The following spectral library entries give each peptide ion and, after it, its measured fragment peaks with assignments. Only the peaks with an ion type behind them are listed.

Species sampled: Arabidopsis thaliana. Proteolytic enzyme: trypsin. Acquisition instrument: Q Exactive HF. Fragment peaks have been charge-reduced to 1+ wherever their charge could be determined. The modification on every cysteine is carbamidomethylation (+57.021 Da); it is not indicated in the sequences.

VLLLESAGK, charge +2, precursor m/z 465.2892
72.081, 37.9 <imm. V>;
84.081, 2.7 <imm. K-NH3>;
86.097, 100.0 <imm. L/I>;
102.055, 5.6 <imm. E>;
129.102, 6.2 <y1-H2O>;
130.086, 4.8 <y1-NH3>;
147.112, 7.6 <y1>;
185.165, 83.0 <a2>;
204.134, 7.1 <y2>;
213.160, 49.2 <b2>;
216.097, 2.9 <int SAG>;
275.171, 6.4 <y3>;
326.242, 3.1 <b3>;
345.176, 6.7 <y4-NH3>;
362.205, 9.7 <y4>;
491.247, 13.7 <y5>;
604.330, 25.2 <y6>;
717.412, 51.8 <y7>;
830.494, 7.8 <y8>
Match confidence: 99%